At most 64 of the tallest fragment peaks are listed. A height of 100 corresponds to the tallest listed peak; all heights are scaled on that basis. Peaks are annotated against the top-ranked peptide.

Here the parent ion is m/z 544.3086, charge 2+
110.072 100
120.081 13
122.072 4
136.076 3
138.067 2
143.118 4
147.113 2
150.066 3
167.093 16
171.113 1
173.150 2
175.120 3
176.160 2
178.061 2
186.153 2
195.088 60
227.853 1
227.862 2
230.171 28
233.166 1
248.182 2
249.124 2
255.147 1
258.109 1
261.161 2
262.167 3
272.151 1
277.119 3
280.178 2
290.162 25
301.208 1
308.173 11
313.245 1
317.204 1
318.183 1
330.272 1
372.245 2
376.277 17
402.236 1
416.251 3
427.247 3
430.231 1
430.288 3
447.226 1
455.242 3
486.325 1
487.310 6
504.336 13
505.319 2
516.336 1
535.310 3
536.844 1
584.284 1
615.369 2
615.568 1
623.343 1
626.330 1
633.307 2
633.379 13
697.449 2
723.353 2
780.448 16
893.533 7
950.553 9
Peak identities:
- 110.072: H immonium
- 120.081: F immonium
- 143.118: internal GL-CO
- 167.093: a2
- 171.113: internal GL
- 195.088: b2
- 230.171: cleaved tag
- 233.166: internal LF-CO
- 249.124: internal FE-CO
- 258.109: internal EQ
- 261.161: internal LF
- 277.119: internal FE
- 280.178: a3
- 290.162: b3-H2O
- 308.173: b3
- 318.183: internal GLF
- 376.277: y1
- 427.247: a4
- 447.226: internal GLFE
- 455.242: b4
- 486.325: y2-H2O
- 487.310: y2-NH3
- 504.336: y2
- 535.310: precursor-H2O++
- 584.284: b5
- 615.369: y3-H2O
- 633.379: y3
- 780.448: y4
- 893.533: y5
- 950.553: y6
Top candidate: HGLFEQK[TMT6plex] (confidence 99%)
Mods: a TMT 6/10/11-plex tag on K7; Molecular formula: C47[13C]4H79N12[15N]O13; Monoisotopic mass: 1086.6025 Da; Error: +0.2 ppm; Explained intensity: 86%; Backbone bonds with an ion: 6 of 6; From protein: 40S ribosomal protein S24 (RpS24, Q9W229); Protein positions: 95-101

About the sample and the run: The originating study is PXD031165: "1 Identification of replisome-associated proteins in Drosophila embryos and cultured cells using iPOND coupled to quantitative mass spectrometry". Sample species: Drosophila melanogaster. Recorded for this sample: extract: iPOND streptavidin pull-down of EdU-labelled nascent chromatin; multiplexed conditions: EdU pulse and thymidine chase replicates. Protein digestion was performed with trypsin. The method of fragmentation was HCD.